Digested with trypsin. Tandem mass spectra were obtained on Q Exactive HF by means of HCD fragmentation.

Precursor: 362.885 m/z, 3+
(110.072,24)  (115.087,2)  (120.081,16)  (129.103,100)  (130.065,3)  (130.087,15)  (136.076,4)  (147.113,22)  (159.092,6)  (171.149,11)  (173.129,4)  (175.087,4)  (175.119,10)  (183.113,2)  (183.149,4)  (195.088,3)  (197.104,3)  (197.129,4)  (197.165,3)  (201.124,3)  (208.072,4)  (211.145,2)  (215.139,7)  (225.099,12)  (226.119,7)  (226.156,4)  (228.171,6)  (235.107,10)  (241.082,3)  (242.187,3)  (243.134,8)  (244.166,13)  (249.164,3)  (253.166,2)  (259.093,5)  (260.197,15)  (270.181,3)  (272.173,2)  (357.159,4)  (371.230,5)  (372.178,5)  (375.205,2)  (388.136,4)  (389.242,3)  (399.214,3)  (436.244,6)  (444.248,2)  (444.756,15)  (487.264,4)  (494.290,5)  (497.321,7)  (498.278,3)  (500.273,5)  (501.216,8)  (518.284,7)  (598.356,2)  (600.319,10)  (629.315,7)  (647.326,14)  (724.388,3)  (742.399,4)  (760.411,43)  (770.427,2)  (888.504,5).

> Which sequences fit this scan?
VVKLEEELK (99%)

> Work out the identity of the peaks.
129.103: y1-H2O+, 130.087: y1-NH3+, 147.113: y1+, 171.149: a2+, 242.187: y2-H2O+, 260.197: y2+, 371.230: y3-H2O+, 372.178: int LEE, 388.136: int EEE, 389.242: y3+, 436.244: y7-NH3++, 444.756: y7++, 494.290: y8++, 500.273: y4-H2O+, 518.284: y4+, 629.315: y5-H2O+, 647.326: y5+, 742.399: y6-H2O+, 760.411: y6+, 888.504: y7+

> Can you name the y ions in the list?
y1, y2, y3, y4, y5, y6, y7 and y8.